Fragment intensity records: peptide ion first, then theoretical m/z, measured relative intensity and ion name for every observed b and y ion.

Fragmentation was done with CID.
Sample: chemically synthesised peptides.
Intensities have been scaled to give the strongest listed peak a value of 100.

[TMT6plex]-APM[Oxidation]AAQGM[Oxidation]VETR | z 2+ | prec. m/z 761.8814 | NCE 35
301.207 | 100 b1
611.781 | 100 y11++
1222.555 | 100 y11
276.167 | 50 y2
687.370 | 50 b5
1247.596 | 50 b10

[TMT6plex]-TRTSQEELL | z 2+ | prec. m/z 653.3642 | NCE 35
531.275 | 100 b7++
588.367 | 36 b3
587.817 | 33 b8++
466.754 | 11 b6++
631.330 | 9 y5
1061.542 | 8 b7
932.500 | 3 b6
402.232 | 2 b5++
803.457 | 2 b5
245.186 | 1 y2
487.319 | 1 b2
1174.627 | 1 b8

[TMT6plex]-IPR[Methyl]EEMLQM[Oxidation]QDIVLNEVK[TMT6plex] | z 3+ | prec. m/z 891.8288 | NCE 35
815.910 | 100 b11++
921.986 | 70 b13++
872.452 | 63 b12++
831.514 | 58 y5
718.430 | 52 y4
930.582 | 37 y6
1100.071 | 34 b16++
978.528 | 24 b14++
1043.666 | 24 y7
1166.116 | 23 y17++
475.344 | 20 y2
1035.550 | 19 b15++
1149.605 | 19 b17++
376.276 | 18 y1
604.387 | 14 y3
620.850 | 11 b8++
758.397 | 10 b10++
1158.693 | 10 y8
1240.692 | 9 b8
343.254 | 7 b1
1112.634 | 7 b7
1117.590 | 6 y16++
868.509 | 5 b5
694.367 | 4 b9++
717.397 | 4 y10++
434.758 | 3 b5++
1286.752 | 3 y9
500.278 | 2 b6++
556.820 | 2 b7++
739.466 | 2 b4
781.427 | 2 y11++
837.969 | 2 y12++
999.549 | 2 b6
1387.728 | 2 b9
1743.897 | 2 b12
359.718 | 1 y4++
1032.531 | 1 y15++
1630.813 | 1 b11

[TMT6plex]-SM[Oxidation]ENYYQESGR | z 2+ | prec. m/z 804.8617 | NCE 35
1290.551 | 100 b8
1016.443 | 84 y8
319.172 | 72 y3
1033.450 | 50 b6
870.386 | 44 b5
593.280 | 40 b3
739.337 | 34 y6
1161.508 | 34 b7
902.400 | 24 y7
1145.486 | 24 y9
707.323 | 22 b4
1434.604 | 22 b10
1292.521 | 20 y10
317.202 | 19 b1
448.215 | 19 y4
576.274 | 17 y5
464.238 | 13 b2
1377.583 | 12 b9
370.172 | 3 y6++
508.725 | 2 y8++
646.764 | 2 y10++

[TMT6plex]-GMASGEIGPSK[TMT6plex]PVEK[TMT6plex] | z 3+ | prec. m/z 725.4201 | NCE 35
701.440 | 100 y4
650.405 | 57 y8++
737.410 | 52 b11++
762.365 | 50 b6
621.895 | 40 y7++
706.948 | 35 y9++
899.992 | 35 b14++
875.449 | 29 b7
932.471 | 28 b8
376.276 | 20 y1
843.496 | 20 y12++
879.014 | 18 y13++
799.980 | 15 y11++
835.471 | 13 b13++
489.269 | 12 b3
529.852 | 12 y5++
418.232 | 11 b2
505.318 | 11 y2
944.534 | 10 y14++
576.301 | 8 b4
1116.556 | 7 b10
633.323 | 6 b5
1299.804 | 6 y8
287.192 | 5 b1
1145.729 | 5 y6
604.387 | 4 y3
771.469 | 4 y10++
1058.697 | 4 y5
1242.782 | 4 y7
573.368 | 3 y6++
785.937 | 3 b12++
1473.814 | 2 b11
1029.524 | 1 b9

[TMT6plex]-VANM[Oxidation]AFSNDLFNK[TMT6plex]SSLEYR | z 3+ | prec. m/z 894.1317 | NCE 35
743.417 | 100 y10++
1172.106 | 36 b17++
1141.060 | 27 y17++
338.182 | 18 y2
1176.578 | 18 y18++
1195.562 | 18 b9
1253.638 | 9 b18++

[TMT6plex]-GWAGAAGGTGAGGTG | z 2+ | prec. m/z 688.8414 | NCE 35
544.308 | 100 b3
743.404 | 75 b6
634.279 | 54 y9
601.330 | 50 b4
672.367 | 48 b5
1086.553 | 46 b11
958.494 | 38 b9
800.425 | 21 b7
705.316 | 19 y10
419.188 | 17 y6
577.258 | 17 y8
1015.516 | 17 b10
520.236 | 15 y7
833.375 | 15 y12
857.447 | 15 b8
1143.574 | 12 b12
473.271 | 10 b2
904.412 | 10 y13
1200.596 | 8 b13
776.353 | 6 y11
287.192 | 4 b1
291.130 | 4 y4
362.167 | 4 y5